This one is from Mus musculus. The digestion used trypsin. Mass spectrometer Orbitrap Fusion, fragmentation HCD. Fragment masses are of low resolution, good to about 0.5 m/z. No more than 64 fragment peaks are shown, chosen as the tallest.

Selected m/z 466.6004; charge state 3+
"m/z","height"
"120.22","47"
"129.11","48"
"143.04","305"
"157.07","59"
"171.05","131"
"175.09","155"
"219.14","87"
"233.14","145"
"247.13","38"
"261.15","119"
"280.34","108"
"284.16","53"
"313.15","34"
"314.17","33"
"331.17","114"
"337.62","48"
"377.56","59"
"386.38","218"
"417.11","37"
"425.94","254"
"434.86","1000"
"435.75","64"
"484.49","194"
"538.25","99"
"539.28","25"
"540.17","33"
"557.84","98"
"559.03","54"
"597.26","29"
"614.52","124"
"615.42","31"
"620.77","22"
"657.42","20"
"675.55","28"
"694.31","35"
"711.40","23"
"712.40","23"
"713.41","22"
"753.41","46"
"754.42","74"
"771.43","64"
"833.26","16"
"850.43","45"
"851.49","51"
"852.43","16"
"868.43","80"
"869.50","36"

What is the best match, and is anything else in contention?
GLLFVPPDIDRR (99%)

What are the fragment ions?
a2+ (143.04) | y1-H2O+ (157.07) | b2+ (171.05) | y1+ (175.09) | y4++ (280.34) | b3+ (284.16) | y2-H2O+ (313.15) | y2+ (331.17) | y5++ (337.62) | y6++ (386.38) | y7-H2O++ (425.94) | y7++ (434.86) | y8++ (484.49) | y9++ (557.84) | y10++ (614.52) | y6-H2O+ (753.41) | y6+ (771.43) | y7-H2O+ (850.43) | y7+ (868.43) | y7+ isotope (869.50)

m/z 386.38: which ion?
m/z 386.38 is labelled y6++, which refers to the last 6 residues (PDIDRR), charge 2+.

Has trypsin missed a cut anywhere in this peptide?
1, on the C-terminal side of R11.